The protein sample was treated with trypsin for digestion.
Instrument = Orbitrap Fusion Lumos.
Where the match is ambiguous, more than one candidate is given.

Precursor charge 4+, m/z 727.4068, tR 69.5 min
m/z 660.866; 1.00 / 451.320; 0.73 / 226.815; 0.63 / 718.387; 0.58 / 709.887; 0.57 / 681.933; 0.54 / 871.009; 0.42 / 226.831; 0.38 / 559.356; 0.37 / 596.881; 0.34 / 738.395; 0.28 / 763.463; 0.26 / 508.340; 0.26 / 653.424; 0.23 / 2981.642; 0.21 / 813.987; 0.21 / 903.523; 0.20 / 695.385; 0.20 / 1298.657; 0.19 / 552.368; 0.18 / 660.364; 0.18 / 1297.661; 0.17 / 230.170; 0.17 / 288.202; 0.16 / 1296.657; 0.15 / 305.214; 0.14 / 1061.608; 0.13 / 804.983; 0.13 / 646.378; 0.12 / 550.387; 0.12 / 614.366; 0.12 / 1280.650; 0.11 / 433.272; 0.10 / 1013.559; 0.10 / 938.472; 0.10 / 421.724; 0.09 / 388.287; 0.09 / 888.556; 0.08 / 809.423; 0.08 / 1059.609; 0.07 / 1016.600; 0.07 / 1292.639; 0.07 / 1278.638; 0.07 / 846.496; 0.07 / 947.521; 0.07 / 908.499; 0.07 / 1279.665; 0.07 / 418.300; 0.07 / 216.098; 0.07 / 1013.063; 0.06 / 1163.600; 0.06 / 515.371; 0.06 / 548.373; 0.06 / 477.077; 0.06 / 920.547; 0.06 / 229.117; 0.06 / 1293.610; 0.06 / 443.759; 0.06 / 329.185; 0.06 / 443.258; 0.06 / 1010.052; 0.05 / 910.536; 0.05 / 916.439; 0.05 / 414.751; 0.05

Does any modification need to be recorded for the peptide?
Modified: yes (a TMTpro tag on the N-terminus, a TMTpro tag on K1 and a TMTpro tag on K18).

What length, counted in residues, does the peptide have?
It has 18 residues.

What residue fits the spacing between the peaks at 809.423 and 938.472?
The step is 129.049; glutamate (E) has residue mass 129.043 and matches it.

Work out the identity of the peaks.
y1 451.320, y2 508.340, y4 738.395, y5 809.423, y6 938.472, b5++ 596.881, b6++ 653.424, b7++ 681.933, b8++ 763.463, b9++ 813.987, b10++ 871.009, b11++ 920.547, b9-H2O++ 804.983, intact tag 305.214

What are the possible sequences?
(tmtpro)-K(tmtpro)VLNELGYTNVEEADDGK(tmtpro)
Certainty: 99%